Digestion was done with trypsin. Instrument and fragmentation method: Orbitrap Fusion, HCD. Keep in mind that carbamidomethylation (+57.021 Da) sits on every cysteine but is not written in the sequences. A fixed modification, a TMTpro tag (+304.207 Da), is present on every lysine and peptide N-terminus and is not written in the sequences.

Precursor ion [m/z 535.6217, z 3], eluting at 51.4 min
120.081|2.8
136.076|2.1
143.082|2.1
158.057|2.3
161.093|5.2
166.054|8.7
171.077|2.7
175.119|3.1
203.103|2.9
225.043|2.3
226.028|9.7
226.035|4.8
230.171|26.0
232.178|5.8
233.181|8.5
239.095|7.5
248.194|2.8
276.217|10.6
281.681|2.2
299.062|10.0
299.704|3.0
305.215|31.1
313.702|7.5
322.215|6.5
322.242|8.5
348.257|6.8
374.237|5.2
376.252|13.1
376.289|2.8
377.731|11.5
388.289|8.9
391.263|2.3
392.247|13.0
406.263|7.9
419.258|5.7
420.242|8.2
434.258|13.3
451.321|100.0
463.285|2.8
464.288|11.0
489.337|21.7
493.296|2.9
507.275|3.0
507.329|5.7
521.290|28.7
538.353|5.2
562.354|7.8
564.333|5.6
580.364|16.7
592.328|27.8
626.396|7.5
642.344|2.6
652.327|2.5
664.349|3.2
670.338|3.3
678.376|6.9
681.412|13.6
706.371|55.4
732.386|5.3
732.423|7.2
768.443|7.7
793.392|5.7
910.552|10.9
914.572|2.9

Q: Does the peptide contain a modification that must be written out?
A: No modification to report.

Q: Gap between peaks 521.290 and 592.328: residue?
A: The peaks are 71.038 apart, matching alanine (A) with residue mass 71.037.

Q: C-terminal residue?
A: K, lysine.

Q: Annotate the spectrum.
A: 451.321 -> y(1) +K, 580.364 -> y(2) +E, 681.412 -> y(3) +T, 768.443 -> y(4) +S, 392.247 -> b(1) +S, 521.290 -> b(2) +E, 592.328 -> b(3) +A, 706.371 -> b(4) +N, 562.354 -> y(2)-H2O, 281.681 -> y(2)-H2O²⁺, 493.296 -> a(2), 564.333 -> a(3), 678.376 -> a(4), 305.215 -> intact tag

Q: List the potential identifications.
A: SEANMSTEK, 99%

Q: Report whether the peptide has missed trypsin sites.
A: No site was missed.

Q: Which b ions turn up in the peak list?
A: b1, b2, b3 and b4.

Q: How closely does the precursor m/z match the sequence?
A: The calculated m/z is 535.6197, so the error is +3.7 ppm.

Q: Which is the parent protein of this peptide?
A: SAFB-like transcription modulator (Sltm, A0A0G2K904), residues 885 to 893 (shared; other genes: 2).